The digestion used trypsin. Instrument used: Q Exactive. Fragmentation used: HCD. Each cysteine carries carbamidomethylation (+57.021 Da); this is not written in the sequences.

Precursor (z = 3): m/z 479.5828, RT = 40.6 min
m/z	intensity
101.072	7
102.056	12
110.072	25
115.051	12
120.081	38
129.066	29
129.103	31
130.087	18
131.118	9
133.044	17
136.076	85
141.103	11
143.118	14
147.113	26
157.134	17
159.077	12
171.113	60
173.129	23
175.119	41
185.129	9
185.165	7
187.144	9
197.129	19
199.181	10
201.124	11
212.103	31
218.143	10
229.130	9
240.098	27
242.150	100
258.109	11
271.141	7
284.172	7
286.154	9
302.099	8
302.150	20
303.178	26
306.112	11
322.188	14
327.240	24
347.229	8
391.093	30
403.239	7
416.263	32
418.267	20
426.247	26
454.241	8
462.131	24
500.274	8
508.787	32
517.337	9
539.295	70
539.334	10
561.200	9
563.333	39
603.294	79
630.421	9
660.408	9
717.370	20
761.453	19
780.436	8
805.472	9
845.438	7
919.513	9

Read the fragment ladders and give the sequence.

The neutral mass is 1435.727 Da for the 3+ precursor at m/z 479.5828.

y ladder as read from the C-terminus, with water plus a proton (19.018) as the base:
y1 175.119: +156.101 = R
y2 303.178: +128.059 = Q
y3 416.263: +113.085 = L/I
y4 563.333: +147.070 = F
y ion 805.472: +242.139 = possibly E + L/I, or K + N (order not shown)
y ion 919.513: +114.041 = N
Last y ion to MH+: 517.22 = a gap (residues unknown)

Result: <gap 517.22>N<gap 242.139>FLQR, incomplete where a mass is shown. Any L could be I.

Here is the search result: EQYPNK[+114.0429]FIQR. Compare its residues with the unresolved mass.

517.22 = EQYP (calculated 517.217)
242.139 = K[+114.0429] (calculated 242.138)
Peptide mass: 1435.721 Da (calculated).

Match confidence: 99%
What each peak is:
101.072: imm. Q
102.056: a1
120.081: imm. F
136.076: imm. Y
175.119: y1
240.098: b2-H2O
258.109: b2
286.154: y2-NH3
303.178: y2
403.239: y5++
416.263: y3
454.241: internal PNK[+114.0429]
500.274: y7-NH3++
508.787: y7++
563.333: y4
805.472: y5
919.513: y6